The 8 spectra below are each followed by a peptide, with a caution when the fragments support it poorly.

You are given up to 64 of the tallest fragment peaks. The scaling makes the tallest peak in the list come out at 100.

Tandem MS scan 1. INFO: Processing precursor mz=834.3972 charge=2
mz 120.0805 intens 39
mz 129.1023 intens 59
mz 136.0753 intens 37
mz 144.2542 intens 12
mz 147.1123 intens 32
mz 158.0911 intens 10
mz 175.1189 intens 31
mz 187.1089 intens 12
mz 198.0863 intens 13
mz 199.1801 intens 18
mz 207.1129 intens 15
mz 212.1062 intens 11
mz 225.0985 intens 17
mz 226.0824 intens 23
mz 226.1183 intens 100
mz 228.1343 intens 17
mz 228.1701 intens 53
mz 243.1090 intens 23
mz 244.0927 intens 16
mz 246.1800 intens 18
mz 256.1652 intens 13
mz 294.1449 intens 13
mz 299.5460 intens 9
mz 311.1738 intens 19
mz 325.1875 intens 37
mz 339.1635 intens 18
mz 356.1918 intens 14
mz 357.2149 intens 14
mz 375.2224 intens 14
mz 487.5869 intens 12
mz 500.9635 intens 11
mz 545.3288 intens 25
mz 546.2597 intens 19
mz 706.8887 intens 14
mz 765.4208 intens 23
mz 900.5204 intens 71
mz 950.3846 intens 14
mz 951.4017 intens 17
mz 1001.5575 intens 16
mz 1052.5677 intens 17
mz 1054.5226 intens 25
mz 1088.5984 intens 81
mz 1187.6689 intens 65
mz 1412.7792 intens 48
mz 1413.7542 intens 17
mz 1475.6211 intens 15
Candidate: QNLEETGMGYGLEVK, 95%
Modifications: none
Elemental formula: C71H114N18O26S
Theoretical neutral mass: 1666.7872 Da
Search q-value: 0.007
Fragment matches:
mz 120.0805 intens 39 (unknown)
mz 129.1023 intens 59 (y1-H2O)
mz 136.0753 intens 37 (Y immonium)
mz 144.2542 intens 12 (unknown)
mz 147.1123 intens 32 (y1)
mz 158.0911 intens 10 (unknown)
mz 175.1189 intens 31 (unknown)
mz 187.1089 intens 12 (unknown)
mz 198.0863 intens 13 (unknown)
mz 199.1801 intens 18 (unknown)
mz 207.1129 intens 15 (unknown)
mz 212.1062 intens 11 (unknown)
mz 225.0985 intens 17 (b2-H2O)
mz 226.0824 intens 23 (b2-NH3)
mz 226.1183 intens 100 (unknown)
mz 228.1343 intens 17 (unknown)
mz 228.1701 intens 53 (y2-H2O)
mz 243.1090 intens 23 (b2)
mz 244.0927 intens 16 (unknown)
mz 246.1800 intens 18 (y2)
mz 256.1652 intens 13 (unknown)
mz 294.1449 intens 13 (unknown)
mz 299.5460 intens 9 (unknown)
mz 311.1738 intens 19 (unknown)
mz 325.1875 intens 37 (unknown)
mz 339.1635 intens 18 (b3-NH3)
mz 356.1918 intens 14 (b3)
mz 357.2149 intens 14 (y3-H2O)
mz 375.2224 intens 14 (y3)
mz 487.5869 intens 12 (unknown)
mz 500.9635 intens 11 (unknown)
mz 545.3288 intens 25 (y5)
mz 546.2597 intens 19 (unknown)
mz 706.8887 intens 14 (unknown)
mz 765.4208 intens 23 (y7)
mz 900.5204 intens 71 (unknown)
mz 950.3846 intens 14 (unknown)
mz 951.4017 intens 17 (unknown)
mz 1001.5575 intens 16 (unknown)
mz 1052.5677 intens 17 (unknown)
mz 1054.5226 intens 25 (y10)
mz 1088.5984 intens 81 (unknown)
mz 1187.6689 intens 65 (unknown)
mz 1412.7792 intens 48 (unknown)
mz 1413.7542 intens 17 (unknown)
mz 1475.6211 intens 15 (unknown)

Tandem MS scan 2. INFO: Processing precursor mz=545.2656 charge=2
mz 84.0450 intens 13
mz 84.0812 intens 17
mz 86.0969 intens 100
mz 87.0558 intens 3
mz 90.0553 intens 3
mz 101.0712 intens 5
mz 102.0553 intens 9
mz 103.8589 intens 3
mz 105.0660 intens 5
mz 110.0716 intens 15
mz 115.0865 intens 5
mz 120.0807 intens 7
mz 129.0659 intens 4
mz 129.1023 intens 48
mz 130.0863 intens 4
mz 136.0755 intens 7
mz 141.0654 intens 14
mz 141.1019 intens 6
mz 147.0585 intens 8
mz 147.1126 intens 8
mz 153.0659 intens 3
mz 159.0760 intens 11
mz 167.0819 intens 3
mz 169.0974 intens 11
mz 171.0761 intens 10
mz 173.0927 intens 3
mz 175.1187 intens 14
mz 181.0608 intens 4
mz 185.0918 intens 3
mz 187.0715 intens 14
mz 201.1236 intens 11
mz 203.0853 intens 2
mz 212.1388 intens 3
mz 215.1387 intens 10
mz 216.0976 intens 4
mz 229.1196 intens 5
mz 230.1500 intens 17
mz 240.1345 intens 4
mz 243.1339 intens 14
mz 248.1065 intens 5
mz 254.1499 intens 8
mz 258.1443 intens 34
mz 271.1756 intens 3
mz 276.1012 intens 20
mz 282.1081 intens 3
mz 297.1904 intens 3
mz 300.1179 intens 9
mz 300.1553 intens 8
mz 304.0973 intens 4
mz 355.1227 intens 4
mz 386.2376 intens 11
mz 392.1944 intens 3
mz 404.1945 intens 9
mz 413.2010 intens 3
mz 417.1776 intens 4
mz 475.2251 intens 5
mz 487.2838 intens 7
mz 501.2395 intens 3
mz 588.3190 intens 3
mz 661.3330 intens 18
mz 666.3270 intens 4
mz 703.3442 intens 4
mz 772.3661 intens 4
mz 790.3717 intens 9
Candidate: not identified

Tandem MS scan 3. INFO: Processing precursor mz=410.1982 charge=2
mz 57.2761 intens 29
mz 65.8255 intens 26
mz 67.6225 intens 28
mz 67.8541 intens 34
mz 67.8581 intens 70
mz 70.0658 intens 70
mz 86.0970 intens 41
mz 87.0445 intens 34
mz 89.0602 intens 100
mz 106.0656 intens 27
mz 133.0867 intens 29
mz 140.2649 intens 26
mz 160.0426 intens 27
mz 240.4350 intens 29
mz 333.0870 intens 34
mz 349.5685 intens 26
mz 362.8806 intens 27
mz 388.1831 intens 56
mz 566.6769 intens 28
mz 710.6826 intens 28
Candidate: none found

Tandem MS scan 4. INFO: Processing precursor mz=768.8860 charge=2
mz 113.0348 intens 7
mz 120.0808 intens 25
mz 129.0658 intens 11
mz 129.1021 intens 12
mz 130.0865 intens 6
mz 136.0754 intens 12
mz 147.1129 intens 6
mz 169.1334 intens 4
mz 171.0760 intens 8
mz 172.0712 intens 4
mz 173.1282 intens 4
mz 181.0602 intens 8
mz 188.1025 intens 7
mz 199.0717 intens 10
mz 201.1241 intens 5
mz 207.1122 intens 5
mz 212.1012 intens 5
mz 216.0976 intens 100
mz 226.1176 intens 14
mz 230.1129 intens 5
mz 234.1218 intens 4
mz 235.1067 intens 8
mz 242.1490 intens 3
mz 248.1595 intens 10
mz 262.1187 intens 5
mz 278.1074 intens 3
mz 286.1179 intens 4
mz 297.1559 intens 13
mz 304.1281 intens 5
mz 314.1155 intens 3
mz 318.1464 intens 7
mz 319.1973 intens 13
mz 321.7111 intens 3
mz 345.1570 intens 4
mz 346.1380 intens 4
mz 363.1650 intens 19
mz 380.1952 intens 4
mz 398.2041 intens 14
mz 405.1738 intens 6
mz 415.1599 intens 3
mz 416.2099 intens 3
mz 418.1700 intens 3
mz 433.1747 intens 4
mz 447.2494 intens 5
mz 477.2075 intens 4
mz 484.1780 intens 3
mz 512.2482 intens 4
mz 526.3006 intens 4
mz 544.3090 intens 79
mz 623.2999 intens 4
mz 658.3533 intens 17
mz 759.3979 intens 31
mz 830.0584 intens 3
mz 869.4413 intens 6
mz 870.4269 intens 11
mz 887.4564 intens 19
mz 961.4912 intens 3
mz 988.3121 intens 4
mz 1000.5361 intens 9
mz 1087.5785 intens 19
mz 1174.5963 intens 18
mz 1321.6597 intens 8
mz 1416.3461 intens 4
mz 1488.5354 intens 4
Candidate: no reliable match

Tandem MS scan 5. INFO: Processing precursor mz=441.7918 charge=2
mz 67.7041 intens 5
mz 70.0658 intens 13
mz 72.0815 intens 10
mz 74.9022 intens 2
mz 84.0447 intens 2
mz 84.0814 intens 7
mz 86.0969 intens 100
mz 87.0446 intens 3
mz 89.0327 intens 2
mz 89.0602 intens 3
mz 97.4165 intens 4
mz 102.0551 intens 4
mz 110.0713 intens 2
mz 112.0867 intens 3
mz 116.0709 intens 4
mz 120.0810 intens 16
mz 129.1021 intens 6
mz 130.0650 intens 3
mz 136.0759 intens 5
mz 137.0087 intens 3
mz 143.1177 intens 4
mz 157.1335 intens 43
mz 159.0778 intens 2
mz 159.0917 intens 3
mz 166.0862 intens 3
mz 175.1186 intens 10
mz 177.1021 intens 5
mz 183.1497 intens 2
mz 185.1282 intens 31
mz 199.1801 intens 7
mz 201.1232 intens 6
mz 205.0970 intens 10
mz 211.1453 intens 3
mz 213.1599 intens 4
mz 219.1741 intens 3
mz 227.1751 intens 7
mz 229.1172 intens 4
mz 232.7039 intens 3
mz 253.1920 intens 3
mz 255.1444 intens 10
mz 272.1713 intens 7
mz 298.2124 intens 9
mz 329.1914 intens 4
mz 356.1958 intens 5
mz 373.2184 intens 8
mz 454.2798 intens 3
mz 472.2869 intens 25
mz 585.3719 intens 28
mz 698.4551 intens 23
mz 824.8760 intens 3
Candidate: ALLLVTPR, 95%
Modifications: none
Elemental formula: C41H75N11O10
Theoretical neutral mass: 881.5698 Da
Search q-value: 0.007
Fragment matches:
mz 67.7041 intens 5 (unknown)
mz 70.0658 intens 13 (P immonium)
mz 72.0815 intens 10 (V immonium)
mz 74.9022 intens 2 (unknown)
mz 84.0447 intens 2 (unknown)
mz 84.0814 intens 7 (unknown)
mz 86.0969 intens 100 (L/I immonium)
mz 87.0446 intens 3 (unknown)
mz 89.0327 intens 2 (unknown)
mz 89.0602 intens 3 (unknown)
mz 97.4165 intens 4 (unknown)
mz 102.0551 intens 4 (unknown)
mz 110.0713 intens 2 (unknown)
mz 112.0867 intens 3 (R-NH3 immonium)
mz 116.0709 intens 4 (unknown)
mz 120.0810 intens 16 (unknown)
mz 129.1021 intens 6 (unknown)
mz 130.0650 intens 3 (unknown)
mz 136.0759 intens 5 (unknown)
mz 137.0087 intens 3 (unknown)
mz 143.1177 intens 4 (unknown)
mz 157.1335 intens 43 (a2)
mz 159.0778 intens 2 (unknown)
mz 159.0917 intens 3 (unknown)
mz 166.0862 intens 3 (unknown)
mz 175.1186 intens 10 (y1)
mz 177.1021 intens 5 (unknown)
mz 183.1497 intens 2 (unknown)
mz 185.1282 intens 31 (b2)
mz 199.1801 intens 7 (LL-CO internal)
mz 201.1232 intens 6 (VT internal)
mz 205.0970 intens 10 (unknown)
mz 211.1453 intens 3 (unknown)
mz 213.1599 intens 4 (LV internal)
mz 219.1741 intens 3 (unknown)
mz 227.1751 intens 7 (LL internal)
mz 229.1172 intens 4 (unknown)
mz 232.7039 intens 3 (unknown)
mz 253.1920 intens 3 (unknown)
mz 255.1444 intens 10 (y2-NH3)
mz 272.1713 intens 7 (y2)
mz 298.2124 intens 9 (b3)
mz 329.1914 intens 4 (unknown)
mz 356.1958 intens 5 (y3-NH3)
mz 373.2184 intens 8 (y3)
mz 454.2798 intens 3 (y4-H2O)
mz 472.2869 intens 25 (y4)
mz 585.3719 intens 28 (y5)
mz 698.4551 intens 23 (y6)
mz 824.8760 intens 3 (unknown)

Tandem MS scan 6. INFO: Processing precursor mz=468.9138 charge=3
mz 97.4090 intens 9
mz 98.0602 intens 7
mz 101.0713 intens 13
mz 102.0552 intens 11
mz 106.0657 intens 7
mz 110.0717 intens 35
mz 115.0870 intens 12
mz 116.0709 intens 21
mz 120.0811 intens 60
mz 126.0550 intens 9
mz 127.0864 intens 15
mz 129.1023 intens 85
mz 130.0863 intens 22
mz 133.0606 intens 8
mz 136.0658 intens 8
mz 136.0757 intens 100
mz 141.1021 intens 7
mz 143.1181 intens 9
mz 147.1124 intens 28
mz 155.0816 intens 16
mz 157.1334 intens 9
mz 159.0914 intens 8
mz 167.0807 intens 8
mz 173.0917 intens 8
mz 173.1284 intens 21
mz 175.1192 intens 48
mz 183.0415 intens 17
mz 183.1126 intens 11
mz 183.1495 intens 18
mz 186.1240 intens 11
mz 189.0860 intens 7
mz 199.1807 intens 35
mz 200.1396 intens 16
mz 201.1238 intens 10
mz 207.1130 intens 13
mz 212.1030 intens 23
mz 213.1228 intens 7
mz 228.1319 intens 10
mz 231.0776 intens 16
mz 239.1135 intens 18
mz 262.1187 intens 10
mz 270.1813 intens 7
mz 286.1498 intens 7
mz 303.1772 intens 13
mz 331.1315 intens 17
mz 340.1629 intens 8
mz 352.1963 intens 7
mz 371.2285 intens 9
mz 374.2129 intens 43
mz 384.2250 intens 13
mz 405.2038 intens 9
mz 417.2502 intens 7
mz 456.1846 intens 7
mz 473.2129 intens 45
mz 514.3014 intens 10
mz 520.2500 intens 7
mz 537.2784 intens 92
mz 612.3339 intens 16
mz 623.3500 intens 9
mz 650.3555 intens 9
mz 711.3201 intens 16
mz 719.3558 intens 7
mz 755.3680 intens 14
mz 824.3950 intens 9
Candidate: KFYSTGAIYAQR, 90%
Modifications: none
Elemental formula: C65H97N17O18
Theoretical neutral mass: 1403.7197 Da
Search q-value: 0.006
Fragment matches:
mz 97.4090 intens 9 (unknown)
mz 98.0602 intens 7 (unknown)
mz 101.0713 intens 13 (Q immonium)
mz 102.0552 intens 11 (unknown)
mz 106.0657 intens 7 (unknown)
mz 110.0717 intens 35 (unknown)
mz 115.0870 intens 12 (unknown)
mz 116.0709 intens 21 (unknown)
mz 120.0811 intens 60 (F immonium)
mz 126.0550 intens 9 (unknown)
mz 127.0864 intens 15 (unknown)
mz 129.1023 intens 85 (unknown)
mz 130.0863 intens 22 (unknown)
mz 133.0606 intens 8 (unknown)
mz 136.0658 intens 8 (unknown)
mz 136.0757 intens 100 (Y immonium)
mz 141.1021 intens 7 (unknown)
mz 143.1181 intens 9 (unknown)
mz 147.1124 intens 28 (unknown)
mz 155.0816 intens 16 (unknown)
mz 157.1334 intens 9 (unknown)
mz 159.0914 intens 8 (unknown)
mz 167.0807 intens 8 (unknown)
mz 173.0917 intens 8 (unknown)
mz 173.1284 intens 21 (unknown)
mz 175.1192 intens 48 (y1)
mz 183.0415 intens 17 (unknown)
mz 183.1126 intens 11 (unknown)
mz 183.1495 intens 18 (unknown)
mz 186.1240 intens 11 (unknown)
mz 189.0860 intens 7 (unknown)
mz 199.1807 intens 35 (unknown)
mz 200.1396 intens 16 (unknown)
mz 201.1238 intens 10 (unknown)
mz 207.1130 intens 13 (unknown)
mz 212.1030 intens 23 (unknown)
mz 213.1228 intens 7 (unknown)
mz 228.1319 intens 10 (unknown)
mz 231.0776 intens 16 (unknown)
mz 239.1135 intens 18 (unknown)
mz 262.1187 intens 10 (unknown)
mz 270.1813 intens 7 (unknown)
mz 286.1498 intens 7 (y2-NH3)
mz 303.1772 intens 13 (y2)
mz 331.1315 intens 17 (unknown)
mz 340.1629 intens 8 (unknown)
mz 352.1963 intens 7 (unknown)
mz 371.2285 intens 9 (unknown)
mz 374.2129 intens 43 (y3)
mz 384.2250 intens 13 (unknown)
mz 405.2038 intens 9 (unknown)
mz 417.2502 intens 7 (unknown)
mz 456.1846 intens 7 (unknown)
mz 473.2129 intens 45 (unknown)
mz 514.3014 intens 10 (unknown)
mz 520.2500 intens 7 (y4-NH3)
mz 537.2784 intens 92 (y4)
mz 612.3339 intens 16 (unknown)
mz 623.3500 intens 9 (unknown)
mz 650.3555 intens 9 (y5)
mz 711.3201 intens 16 (unknown)
mz 719.3558 intens 7 (unknown)
mz 755.3680 intens 14 (b7)
mz 824.3950 intens 9 (unknown)

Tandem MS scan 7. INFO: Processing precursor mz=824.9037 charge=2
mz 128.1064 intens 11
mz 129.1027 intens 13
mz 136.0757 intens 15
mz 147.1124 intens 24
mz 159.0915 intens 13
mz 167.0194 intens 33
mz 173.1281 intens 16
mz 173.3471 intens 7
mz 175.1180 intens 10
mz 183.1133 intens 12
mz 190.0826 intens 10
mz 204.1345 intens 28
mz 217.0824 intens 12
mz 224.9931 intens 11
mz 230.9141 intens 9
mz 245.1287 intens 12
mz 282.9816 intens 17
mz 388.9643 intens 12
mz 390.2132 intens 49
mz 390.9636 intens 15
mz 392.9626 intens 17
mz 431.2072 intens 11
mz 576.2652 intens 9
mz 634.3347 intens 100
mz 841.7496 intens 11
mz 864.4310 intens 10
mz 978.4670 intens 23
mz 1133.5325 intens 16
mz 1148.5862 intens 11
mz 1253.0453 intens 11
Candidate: unassigned

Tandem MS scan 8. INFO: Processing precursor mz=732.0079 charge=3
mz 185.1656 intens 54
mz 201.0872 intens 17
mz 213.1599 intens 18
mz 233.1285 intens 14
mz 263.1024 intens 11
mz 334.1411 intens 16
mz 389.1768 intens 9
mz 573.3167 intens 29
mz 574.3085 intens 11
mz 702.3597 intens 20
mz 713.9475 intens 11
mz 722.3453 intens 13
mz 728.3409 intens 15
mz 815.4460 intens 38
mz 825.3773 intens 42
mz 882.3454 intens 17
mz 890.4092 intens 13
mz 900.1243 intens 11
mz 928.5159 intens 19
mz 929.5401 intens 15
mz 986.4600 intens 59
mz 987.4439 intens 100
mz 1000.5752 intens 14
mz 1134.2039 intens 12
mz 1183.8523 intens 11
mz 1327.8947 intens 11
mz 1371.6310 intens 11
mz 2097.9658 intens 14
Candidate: unidentified

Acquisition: The proteins were cleaved with trypsin. The mass spectrometer used was Q Exactive, with HCD as the fragmentation method.